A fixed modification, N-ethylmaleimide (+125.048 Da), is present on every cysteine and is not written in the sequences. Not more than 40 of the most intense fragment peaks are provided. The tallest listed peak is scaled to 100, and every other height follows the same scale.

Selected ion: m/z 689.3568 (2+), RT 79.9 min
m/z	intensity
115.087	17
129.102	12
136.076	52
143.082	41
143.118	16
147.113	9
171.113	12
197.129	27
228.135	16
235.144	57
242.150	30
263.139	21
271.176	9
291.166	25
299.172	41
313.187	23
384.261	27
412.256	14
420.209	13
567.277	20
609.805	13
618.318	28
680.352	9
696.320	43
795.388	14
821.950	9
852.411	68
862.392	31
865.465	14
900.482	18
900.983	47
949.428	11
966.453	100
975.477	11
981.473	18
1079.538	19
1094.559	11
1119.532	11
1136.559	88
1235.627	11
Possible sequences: {"AAVGLNGVEFEGSK": "99%"}
PTMs: none; Precursor error: +4.0 ppm; Share of listed intensity explained: 68%; Bond coverage: 11 of 13; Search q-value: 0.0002; Source protein: IGF-II mRNA-binding protein, isoform L (Imp, M9NF14); Protein positions: 97-110; Organism: Drosophila melanogaster; Order not shown by the fragments: G12-S13
Peaks accounted for: 147.113 y1 +K, 291.166 y3 +GS, 420.209 y4 +E, 567.277 y5 +F, 696.320 y6 +E, 795.388 y7 +V, 852.411 y8 +G, 966.453 y9 +N, 1079.538 y10 +L, 1136.559 y11 +G, 1235.627 y12 +V, 618.318 y12^2+, 143.082 b2 +AA, 242.150 b3 +V, 299.172 b4 +G, 412.256 b5 +L, 129.102 y1-H2O, 949.428 y9-NH3, 1119.532 y11-NH3, 609.805 y12-NH3^2+, 115.087 a2, 271.176 a4, 384.261 a5, 680.352 p-H2O^2+, 143.118 int(AV-CO), 171.113 int(AV), 228.135 int(LN)

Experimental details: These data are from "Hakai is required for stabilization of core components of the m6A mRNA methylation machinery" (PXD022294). Sample organism: Drosophila melanogaster. The sample: strain: S2R+; material: cells; silac mix: Hakai knockdown (heavy) vs lacZ control knockdown (light), forward. enzyme=trypsin. Fragmentation by HCD; spectra measured on Q Exactive Plus.